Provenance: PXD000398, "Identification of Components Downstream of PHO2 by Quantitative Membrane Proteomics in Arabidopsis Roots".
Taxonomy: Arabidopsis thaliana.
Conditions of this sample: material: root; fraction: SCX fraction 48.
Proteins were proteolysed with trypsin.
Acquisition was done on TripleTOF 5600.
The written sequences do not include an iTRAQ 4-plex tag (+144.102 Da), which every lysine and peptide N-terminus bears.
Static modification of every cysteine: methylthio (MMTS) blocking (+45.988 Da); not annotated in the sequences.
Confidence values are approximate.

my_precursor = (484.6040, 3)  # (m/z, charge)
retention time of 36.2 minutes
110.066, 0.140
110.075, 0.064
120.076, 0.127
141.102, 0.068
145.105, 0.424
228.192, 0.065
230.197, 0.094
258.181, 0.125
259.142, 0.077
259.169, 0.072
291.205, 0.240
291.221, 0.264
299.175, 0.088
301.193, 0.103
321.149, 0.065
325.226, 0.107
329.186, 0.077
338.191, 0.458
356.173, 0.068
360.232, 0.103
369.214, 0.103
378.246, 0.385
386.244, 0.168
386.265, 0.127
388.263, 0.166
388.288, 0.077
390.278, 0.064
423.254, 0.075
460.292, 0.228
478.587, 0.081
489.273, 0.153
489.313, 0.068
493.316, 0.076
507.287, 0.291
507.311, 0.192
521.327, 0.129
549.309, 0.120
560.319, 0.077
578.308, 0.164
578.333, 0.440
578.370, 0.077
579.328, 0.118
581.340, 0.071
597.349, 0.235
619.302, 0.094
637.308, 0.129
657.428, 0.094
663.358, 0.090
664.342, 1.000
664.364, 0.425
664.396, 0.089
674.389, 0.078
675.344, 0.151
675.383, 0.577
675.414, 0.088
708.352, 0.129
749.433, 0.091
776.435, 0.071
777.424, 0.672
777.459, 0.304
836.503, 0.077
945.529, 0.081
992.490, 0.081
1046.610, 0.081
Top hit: LAGYDIPAESK, 0.99
PTMs: only the fixed ones; Formula: C60[13C]6H106N14[15N]2O20; Monoisotopic mass: 1450.7911 Da; Precursor error: -0.7 ppm; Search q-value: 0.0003; Measured neutral mass: 1450.790 Da; Order not shown by the fragments: L1-Y4
Matched peaks:
- 291.221: y1
- 378.246: y2
- 507.287: y3
- 578.333: y4
- 675.383: y5
- 338.191: y5²⁺
- 549.309: b4
- 664.342: b5
- 777.424: b6
- 945.529: b8
- 360.232: y2-H2O
- 489.273: y3-H2O
- 560.319: y4-H2O
- 329.186: y5-H2O²⁺
- 230.197: a1
- 749.433: a6